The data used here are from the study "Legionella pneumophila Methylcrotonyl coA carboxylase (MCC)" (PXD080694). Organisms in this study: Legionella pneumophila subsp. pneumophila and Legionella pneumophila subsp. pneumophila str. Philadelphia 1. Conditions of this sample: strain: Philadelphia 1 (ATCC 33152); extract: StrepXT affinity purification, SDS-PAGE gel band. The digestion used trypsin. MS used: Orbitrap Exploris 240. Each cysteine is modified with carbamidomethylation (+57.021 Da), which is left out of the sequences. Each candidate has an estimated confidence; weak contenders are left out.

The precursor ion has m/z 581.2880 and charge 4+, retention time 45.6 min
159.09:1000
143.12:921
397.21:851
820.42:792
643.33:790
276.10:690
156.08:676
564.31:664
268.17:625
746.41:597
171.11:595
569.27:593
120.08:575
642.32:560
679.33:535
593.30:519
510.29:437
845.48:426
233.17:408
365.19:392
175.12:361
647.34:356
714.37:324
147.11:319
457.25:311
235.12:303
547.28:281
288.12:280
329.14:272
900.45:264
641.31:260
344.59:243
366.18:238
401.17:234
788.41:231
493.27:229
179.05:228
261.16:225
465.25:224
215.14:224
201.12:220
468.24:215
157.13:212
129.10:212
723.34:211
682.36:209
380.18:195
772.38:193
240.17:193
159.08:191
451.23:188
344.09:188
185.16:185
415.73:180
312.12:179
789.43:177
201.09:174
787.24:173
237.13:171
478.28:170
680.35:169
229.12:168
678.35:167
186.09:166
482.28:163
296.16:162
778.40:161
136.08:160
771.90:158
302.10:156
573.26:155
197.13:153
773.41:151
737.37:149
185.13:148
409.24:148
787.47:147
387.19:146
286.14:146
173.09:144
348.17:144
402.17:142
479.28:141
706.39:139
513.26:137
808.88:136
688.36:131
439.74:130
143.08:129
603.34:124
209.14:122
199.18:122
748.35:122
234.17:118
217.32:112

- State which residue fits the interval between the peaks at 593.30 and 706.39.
  That is a gap of 113.09, so it matches leucine or isoleucine (L/I) (residue mass 113.08).

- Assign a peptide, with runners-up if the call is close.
  HVEVQIMADNHGNVVN[Deamidated]LFER
Chance of being right: 95%

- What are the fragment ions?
  564.31 y4, 569.27 b10++, 120.08 imm. F, 679.33 y5, 593.30 b5, 175.12 y1, 547.28 y4-NH3, 366.18 b3, 465.25 b4, 723.34 b13++, 451.23 y3, 237.13 b2, 778.40 y6, 348.17 b3-H2O, 706.39 b6, 808.88 y14++, 209.14 a2

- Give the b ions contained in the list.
  b2, b3, b4, b5, b6, b10 and b13.

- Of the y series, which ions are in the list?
  y1, y3, y4, y5, y6 and y14.

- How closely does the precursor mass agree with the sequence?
  We calculate m/z 581.2878, so the error is +0.3 ppm.